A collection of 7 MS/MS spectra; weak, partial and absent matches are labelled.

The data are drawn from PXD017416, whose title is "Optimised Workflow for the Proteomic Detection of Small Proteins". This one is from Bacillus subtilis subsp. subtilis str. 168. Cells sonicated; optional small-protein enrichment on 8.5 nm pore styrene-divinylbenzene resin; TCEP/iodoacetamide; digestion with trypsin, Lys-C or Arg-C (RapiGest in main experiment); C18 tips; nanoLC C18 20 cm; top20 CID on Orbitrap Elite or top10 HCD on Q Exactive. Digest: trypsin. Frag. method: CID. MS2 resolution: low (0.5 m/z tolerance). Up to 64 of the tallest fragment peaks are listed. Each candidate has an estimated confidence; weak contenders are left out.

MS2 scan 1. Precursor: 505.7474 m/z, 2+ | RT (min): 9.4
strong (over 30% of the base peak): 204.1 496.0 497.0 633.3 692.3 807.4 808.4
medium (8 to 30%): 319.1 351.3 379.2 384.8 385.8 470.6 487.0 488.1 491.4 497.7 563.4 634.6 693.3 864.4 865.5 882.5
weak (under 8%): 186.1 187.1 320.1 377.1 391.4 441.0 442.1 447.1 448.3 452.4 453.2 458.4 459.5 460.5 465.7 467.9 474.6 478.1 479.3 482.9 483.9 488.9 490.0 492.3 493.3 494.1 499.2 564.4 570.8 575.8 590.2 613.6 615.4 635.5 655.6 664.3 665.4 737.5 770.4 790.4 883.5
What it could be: {"RSFTAEDGK": "99%"}
Elemental formula: C42H67N13O16
Assigned peaks:
y(2)-18: 186.1
y(2): 204.1
y(3): 319.1
parent-18^2: 497.0
b(5): 563.4
b(5) isotope: 564.4
a(6): 664.3
b(6): 692.3
b(6) isotope: 693.3
b(7)-17: 790.4
b(7): 807.4
b(7) isotope: 808.4
b(8): 864.4

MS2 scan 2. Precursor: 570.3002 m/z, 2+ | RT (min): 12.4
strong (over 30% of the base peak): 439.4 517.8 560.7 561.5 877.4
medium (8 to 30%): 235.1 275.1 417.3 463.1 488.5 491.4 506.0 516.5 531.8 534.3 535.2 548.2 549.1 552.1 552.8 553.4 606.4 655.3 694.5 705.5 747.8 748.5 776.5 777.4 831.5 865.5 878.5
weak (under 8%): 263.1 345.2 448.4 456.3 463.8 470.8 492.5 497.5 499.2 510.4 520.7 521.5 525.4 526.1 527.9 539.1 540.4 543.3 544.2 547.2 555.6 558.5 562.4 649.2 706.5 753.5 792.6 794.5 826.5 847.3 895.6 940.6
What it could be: {"YVTAVDTDKK": "99%"}
Elemental formula: C50H82N12O18
Assigned peaks:
a(2): 235.1
b(2): 263.1
y(2): 275.1
b(4)-18: 417.3
y(8)^2: 439.4
y(4): 491.4
b(5): 534.3
parent-18^2: 561.5
y(5): 606.4
y(6): 705.5
y(6) isotope: 706.5
y(7): 776.5
b(8)-18: 847.3
b(8): 865.5
y(8): 877.4
y(8) isotope: 878.5

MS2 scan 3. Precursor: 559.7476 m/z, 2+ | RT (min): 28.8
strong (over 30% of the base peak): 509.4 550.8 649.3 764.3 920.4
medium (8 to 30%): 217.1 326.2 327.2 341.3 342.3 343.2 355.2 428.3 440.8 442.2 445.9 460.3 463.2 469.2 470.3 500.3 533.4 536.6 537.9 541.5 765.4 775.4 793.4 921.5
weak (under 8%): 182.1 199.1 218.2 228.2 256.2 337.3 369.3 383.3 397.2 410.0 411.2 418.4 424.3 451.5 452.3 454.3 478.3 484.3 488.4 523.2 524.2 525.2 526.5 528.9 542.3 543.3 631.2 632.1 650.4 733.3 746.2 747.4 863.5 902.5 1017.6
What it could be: {"TPGVDWHSGY": "99%"}
Elemental formula: C51H67N13O16
Assigned peaks:
y(1): 182.1
b(2): 199.1
a(3): 228.2
b(3): 256.2
y(3): 326.2
a(4): 327.2
b(4)-18: 337.3
b(4): 355.2
b(8)^2: 440.8
a(5): 442.2
b(5)-18: 452.3
y(4): 463.2
b(9)^2: 469.2
b(5): 470.3
y(9)-18^2: 500.3
y(9)^2: 509.4
parent-18^2: 550.8
y(5)-18: 631.2
y(5): 649.3
y(5) isotope: 650.4
y(6)-18: 746.2
y(6): 764.3
y(6) isotope: 765.4
b(7)-18: 775.4
b(7): 793.4
y(8): 920.4
y(8) isotope: 921.5
y(9): 1017.6

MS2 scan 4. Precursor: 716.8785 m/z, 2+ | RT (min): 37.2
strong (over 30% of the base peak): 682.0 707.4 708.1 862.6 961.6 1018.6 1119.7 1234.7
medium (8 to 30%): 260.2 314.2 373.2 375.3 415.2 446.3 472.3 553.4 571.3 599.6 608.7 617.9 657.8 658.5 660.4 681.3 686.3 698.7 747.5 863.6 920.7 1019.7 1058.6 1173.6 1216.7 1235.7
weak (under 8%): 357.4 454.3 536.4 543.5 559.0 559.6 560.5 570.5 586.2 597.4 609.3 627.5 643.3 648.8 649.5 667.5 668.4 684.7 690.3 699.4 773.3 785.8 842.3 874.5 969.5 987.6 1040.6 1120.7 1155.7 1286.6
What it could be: {"VVDTGVDSTLADLK": "99%"}
Elemental formula: C61H105N15O24
Assigned peaks:
y(2): 260.2
b(3): 314.2
y(3)-18: 357.4
y(3): 375.3
b(4): 415.2
y(4): 446.3
b(5)-18: 454.3
b(5): 472.3
a(6): 543.5
b(6)-18: 553.4
y(5): 559.6
b(6): 571.3
y(12)^2: 617.9
y(13)-18^2 or a(7): 658.5
y(6): 660.4
y(13)^2: 667.5
b(7): 686.3
parent-18^2: 708.1
y(7): 747.5
b(8): 773.3
y(8): 862.6
y(8) isotope: 863.6
b(9): 874.5
y(9): 961.6
b(10)-18: 969.5
b(10): 987.6
y(10): 1018.6
y(10) isotope: 1019.7
b(11)-18: 1040.6
b(11): 1058.6
y(11): 1119.7
y(11) isotope: 1120.7
b(12)-18: 1155.7
b(12): 1173.6
y(12)-18: 1216.7
y(12): 1234.7
y(12) isotope: 1235.7
b(13): 1286.6

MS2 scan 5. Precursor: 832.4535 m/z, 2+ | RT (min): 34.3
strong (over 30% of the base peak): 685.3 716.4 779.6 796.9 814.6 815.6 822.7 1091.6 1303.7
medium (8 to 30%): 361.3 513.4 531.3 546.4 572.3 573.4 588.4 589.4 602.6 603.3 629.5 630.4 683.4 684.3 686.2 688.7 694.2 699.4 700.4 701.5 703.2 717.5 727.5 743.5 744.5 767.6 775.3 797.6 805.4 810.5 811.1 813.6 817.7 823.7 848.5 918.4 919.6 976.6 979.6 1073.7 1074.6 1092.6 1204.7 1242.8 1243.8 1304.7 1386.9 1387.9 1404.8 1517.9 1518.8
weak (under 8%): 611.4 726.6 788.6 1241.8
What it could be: {"TARNEIYQDLVTLK": "99%"}
Elemental formula: C73H122N20O24
Assigned peaks:
y(3): 361.3
b(5): 572.3
y(5): 573.4
y(10)^2: 611.4
b(6): 685.3
b(6) isotope: 686.2
b(7): 848.5
b(8): 976.6
y(8): 979.6
b(9): 1091.6
y(9): 1092.6
b(10) or y(10)-17: 1204.7
b(11): 1303.7
b(11) isotope: 1304.7
b(12): 1404.8
b(13): 1517.9
b(13) isotope: 1518.8

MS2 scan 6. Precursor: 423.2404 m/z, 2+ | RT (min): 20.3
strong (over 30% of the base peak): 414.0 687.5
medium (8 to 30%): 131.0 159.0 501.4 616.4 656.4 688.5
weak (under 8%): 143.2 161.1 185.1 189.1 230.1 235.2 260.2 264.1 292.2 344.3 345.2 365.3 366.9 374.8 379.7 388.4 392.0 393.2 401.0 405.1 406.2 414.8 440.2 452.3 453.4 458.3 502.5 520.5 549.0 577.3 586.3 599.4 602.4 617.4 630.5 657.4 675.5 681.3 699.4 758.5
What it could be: {"SAADLQLK": "50%", "SAADIQLK": "50%"}
Assigned peaks under the best match:
a(2): 131.0
b(2): 159.0
b(3): 230.1
y(2): 260.2
y(6)^2: 344.3
b(4): 345.2
y(3): 388.4
parent-18^2: 414.0
b(5): 458.3
y(4): 501.4
y(4) isotope: 502.5
b(6): 586.3
y(5): 616.4
y(5) isotope: 617.4
y(6): 687.5
y(6) isotope: 688.5
b(7): 699.4
y(7): 758.5

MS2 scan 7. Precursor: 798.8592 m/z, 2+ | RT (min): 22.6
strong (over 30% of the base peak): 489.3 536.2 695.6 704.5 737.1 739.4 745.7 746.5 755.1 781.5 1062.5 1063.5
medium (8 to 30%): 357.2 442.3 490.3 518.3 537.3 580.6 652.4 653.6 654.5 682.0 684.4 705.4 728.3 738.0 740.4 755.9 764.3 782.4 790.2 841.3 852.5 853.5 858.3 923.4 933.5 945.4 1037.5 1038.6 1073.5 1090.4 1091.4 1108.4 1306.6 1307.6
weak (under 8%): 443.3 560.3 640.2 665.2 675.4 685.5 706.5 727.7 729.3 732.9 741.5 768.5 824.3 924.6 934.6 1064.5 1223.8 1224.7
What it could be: {"SGNDGENALSYPASSK": "99%"}
Elemental formula: C65H101N19O28
Assigned peaks:
b(4)-17: 357.2
y(5): 489.3
y(5) isotope: 490.3
b(6): 560.3
y(6): 652.4
b(8)-17: 728.3
y(7): 739.4
y(7) isotope: 740.4
y(15)-18^2: 746.5
b(9)-17: 841.3
y(8): 852.5
y(8) isotope: 853.5
b(9): 858.3
y(9): 923.4
y(9) isotope: 924.6
b(10): 945.4
y(10): 1037.5
y(10) isotope: 1038.6
b(11)-18: 1090.4
b(11): 1108.4